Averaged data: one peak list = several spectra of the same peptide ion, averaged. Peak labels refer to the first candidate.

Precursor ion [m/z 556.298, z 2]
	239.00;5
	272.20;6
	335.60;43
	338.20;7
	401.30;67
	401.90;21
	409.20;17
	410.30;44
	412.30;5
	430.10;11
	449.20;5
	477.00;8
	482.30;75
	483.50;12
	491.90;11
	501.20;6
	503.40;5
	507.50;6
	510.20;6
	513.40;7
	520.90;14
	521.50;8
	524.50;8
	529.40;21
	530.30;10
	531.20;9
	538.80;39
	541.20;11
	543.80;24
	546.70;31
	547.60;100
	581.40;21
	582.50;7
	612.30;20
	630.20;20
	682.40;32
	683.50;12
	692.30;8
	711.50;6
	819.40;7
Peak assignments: 272.20: y2+, 410.30: y7++, 430.10: b3+, 482.30: y4+, 547.60: parent-H2O++, 581.40: y5+, 582.50: y5+ M+1, 612.30: b5-H2O+, 630.20: b5+, 682.40: y6+, 683.50: y6+ M+1, 819.40: y7+
Likeliest peptide: YEHTVPIPR
Certainty: very strong
Modifications: none
Formula: C51H78N14O14
Explained intensity: 46%
Backbone bonds with an ion: 5 of 8
Protein match: Dolichyl-diphosphooligosaccharide--protein glycosyltransferase subunit 1 (ost1, Q10176)
Organism: Schizosaccharomyces pombe
Order not shown by the fragments: Y1-E2, P6-I7, P8-R9

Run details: The sample comes from Schizosaccharomyces pombe. Fragmentation was carried out by CID. Fragment tolerance: 0.5 m/z.